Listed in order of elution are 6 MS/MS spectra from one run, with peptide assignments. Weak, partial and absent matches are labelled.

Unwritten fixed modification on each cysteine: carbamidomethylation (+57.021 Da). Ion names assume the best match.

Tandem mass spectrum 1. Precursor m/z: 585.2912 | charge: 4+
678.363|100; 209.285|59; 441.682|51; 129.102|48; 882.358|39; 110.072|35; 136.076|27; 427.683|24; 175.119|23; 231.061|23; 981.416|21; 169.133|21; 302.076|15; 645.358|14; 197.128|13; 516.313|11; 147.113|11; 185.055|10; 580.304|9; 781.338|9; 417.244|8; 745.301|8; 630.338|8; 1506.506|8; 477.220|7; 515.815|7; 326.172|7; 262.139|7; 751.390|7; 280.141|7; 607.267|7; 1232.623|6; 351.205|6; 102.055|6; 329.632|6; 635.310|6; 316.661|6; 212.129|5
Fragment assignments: y1 +R at 175.119 | y3 +IE at 417.244 | y4 +V at 516.313 | y5 +E at 645.358 | y9^2+ at 580.304 | y11^2+ +PV at 678.363 | b2 +DD at 231.061 | b7 at 745.301 | b8 +H at 882.358 | b8^2+ at 441.682 | b9 +V at 981.416 | internal VP-28 at 169.133 | internal VP at 197.128 | internal PVE at 326.172 | immonium E at 102.055 | immonium H at 110.072
Hits:
1. DDAEKADHVPVEEQKEVIER picked at isotope +2 | 90%
Elemental formula: C98H158N28O38

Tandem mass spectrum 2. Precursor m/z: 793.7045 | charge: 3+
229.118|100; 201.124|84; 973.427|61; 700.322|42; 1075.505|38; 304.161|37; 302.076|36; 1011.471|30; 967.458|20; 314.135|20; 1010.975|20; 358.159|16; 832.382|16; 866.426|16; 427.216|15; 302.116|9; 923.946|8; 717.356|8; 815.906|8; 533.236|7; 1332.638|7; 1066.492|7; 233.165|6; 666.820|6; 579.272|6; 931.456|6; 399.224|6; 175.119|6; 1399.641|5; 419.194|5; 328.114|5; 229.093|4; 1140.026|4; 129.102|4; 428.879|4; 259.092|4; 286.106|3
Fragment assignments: y1 +R at 175.119 | y2 +E at 304.161 | y3 +D at 419.194 | y4 +N at 533.236 | y6 +AI at 717.356 | y7 +D at 832.382 | y8 +V at 931.456 | y12 at 1332.638 | y12^2+ at 666.820 | y15^2+ +ANI at 815.906 | y16^2+ +T at 866.426 | y17^2+ +D at 923.946 | y18^2+ +S at 967.458 | y19^2+ +S at 1010.975 | y20^2+ +E at 1075.505 | y21^2+ +E at 1140.026 | b2 +VE at 229.118 | b3 +E at 358.159 | y6-17 at 700.322 | y10-17^2+ at 579.272 | y20-18^2+ at 1066.492 | a2 at 201.124 | internal EE at 259.092 | internal VDAI at 399.224 | y19^2+ isotope at 1011.471
Hits:
1. VEESSDTANIASDKVDAINDER picked at isotope +1 | 99%
Elemental formula: C95H156N28O43

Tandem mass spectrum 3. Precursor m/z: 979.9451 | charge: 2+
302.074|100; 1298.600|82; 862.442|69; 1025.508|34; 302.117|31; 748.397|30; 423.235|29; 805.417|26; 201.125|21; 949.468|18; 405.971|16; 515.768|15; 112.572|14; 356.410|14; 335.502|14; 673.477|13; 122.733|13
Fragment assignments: y3 +FTR at 423.235 | y6 +PVE at 748.397 | y7 +G at 805.417 | y8 +G at 862.442 | y9 +Y at 1025.508 | y12 +GSE at 1298.600 | a2 at 201.125
Hits:
1. DLTSNEGSEYGGPVEFTR picked at isotope +1 | 90%
Elemental formula: C83H124N22O33 | Source protein: Kinesin-like protein KIN-14M (KIN14M, P46864) | Organism: Arabidopsis thaliana

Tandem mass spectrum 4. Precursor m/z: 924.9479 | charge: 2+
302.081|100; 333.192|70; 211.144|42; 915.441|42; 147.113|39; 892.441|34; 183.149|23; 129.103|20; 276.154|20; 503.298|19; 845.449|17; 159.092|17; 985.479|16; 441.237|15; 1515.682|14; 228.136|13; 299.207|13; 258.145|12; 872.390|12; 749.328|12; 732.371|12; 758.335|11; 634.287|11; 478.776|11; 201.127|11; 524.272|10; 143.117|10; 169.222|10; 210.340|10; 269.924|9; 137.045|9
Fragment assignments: y1 +K at 147.113 | y2 +W at 333.192 | y4 +GL at 503.298 | y6 +ND at 732.371 | y7 +L at 845.449 | b3 +GIG at 228.136 | b14 at 1515.682 | b14^2+ at 758.335 | y1-18 at 129.103 | a2 at 143.117 | precursor-64^2+ at 892.441 | precursor-18^2+ at 915.441 | immonium W at 159.092
Hits:
1. GIGVDNM(ox)HYLNDGLWK picked at isotope +1 | 80%

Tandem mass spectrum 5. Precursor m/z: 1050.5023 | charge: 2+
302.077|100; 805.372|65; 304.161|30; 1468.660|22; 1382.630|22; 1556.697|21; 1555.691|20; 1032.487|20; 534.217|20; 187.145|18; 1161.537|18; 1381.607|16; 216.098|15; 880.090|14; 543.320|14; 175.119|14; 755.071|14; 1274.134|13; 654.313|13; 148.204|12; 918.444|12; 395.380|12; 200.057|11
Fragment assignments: y1 +R at 175.119 | y2 +E at 304.161 | y4 +DD at 534.217 | y7 +GTL at 805.372 | y8 +I at 918.444 | y9 +N at 1032.487 | y10 +E at 1161.537 | y12 +GY at 1381.607 | y13 +S at 1468.660 | y14 +S at 1555.691 | b5 at 543.320 | a2 at 187.145 | internal TN at 216.098 | y14 isotope at 1556.697
Hits:
1. TLTNLSSGYENIGTLDDER picked at isotope +2 | 99%
Elemental formula: C87H140N24O36

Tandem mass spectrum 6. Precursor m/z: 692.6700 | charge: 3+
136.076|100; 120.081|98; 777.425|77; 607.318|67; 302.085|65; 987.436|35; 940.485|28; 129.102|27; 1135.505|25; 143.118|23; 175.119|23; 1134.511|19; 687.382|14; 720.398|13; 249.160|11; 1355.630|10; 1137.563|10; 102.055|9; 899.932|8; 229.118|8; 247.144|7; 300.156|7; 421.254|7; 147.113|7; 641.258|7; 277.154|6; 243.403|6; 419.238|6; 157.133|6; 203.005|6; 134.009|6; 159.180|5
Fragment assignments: y1 +R at 175.119 | y3 +FV at 421.254 | y5 +GE at 607.318 | y6 +L at 720.398 | y7 +G at 777.425 | y8 +Y at 940.485 | b9 at 987.436 | b10 +F at 1134.511 | internal VE at 229.118 | internal FV at 247.144 | internal LGE at 300.156 | immonium E at 102.055 | immonium F at 120.081 | immonium Y at 136.076 | b10 isotope at 1135.505
Hits:
1. KGNSQVEEDFYGLGEFVR picked at isotope +2 | 90%
Elemental formula: C92H136N24O31

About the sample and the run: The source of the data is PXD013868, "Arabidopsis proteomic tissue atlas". Sample from Arabidopsis thaliana. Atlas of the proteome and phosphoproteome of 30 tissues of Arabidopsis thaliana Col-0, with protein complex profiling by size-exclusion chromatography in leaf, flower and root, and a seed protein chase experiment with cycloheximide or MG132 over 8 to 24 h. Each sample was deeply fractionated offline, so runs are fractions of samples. The sample: strain: Columbia-0; genotype: wild type. Enzymatic digestion was performed using trypsin. The peptide ions were fragmented by HCD; the mass spectrometer was Q Exactive HF.